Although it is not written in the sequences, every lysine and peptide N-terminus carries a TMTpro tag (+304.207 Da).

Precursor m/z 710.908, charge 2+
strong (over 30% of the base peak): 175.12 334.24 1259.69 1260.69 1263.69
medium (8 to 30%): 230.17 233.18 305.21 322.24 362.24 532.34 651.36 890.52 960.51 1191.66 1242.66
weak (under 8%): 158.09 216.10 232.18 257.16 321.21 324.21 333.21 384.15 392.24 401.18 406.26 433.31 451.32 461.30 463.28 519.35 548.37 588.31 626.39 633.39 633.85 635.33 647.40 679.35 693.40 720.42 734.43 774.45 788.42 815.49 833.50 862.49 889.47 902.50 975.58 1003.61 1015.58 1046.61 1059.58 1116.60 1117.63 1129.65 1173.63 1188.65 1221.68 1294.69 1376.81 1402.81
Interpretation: GVATSLGLNER, 99%
Molecular formula: C54[13C]7H106N16[15N]2O20; Backbone bonds with an ion: 9 of 10; Species: Mus musculus; Precursor neutral mass: 1419.801 Da; Order not shown by the fragments: N9-E10
Fragment matches:
y1-NH3 158.09
y1 175.12
whole tag 305.21
a1 334.24
b1 362.24
y3-NH3 401.18
a2 433.31
b2 461.30
b3 532.34
y5 588.31
b4 633.39
b5 720.42
y7 788.42
b6-H2O 815.49
b6 833.50
y8 889.47
b7 890.52
y9 960.51
b8 1003.61
y10 1059.58

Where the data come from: Source species: Mus musculus. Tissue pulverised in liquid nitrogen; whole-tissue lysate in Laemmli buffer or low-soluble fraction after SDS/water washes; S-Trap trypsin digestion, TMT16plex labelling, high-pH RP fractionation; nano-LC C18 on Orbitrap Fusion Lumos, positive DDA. The sample: strain: C57BL/6J; genotype: wild type; mixed in run: ages 6, 15, 24 and 30 months. The digesting enzyme was trypsin. Acquisition was done on Orbitrap Fusion Lumos.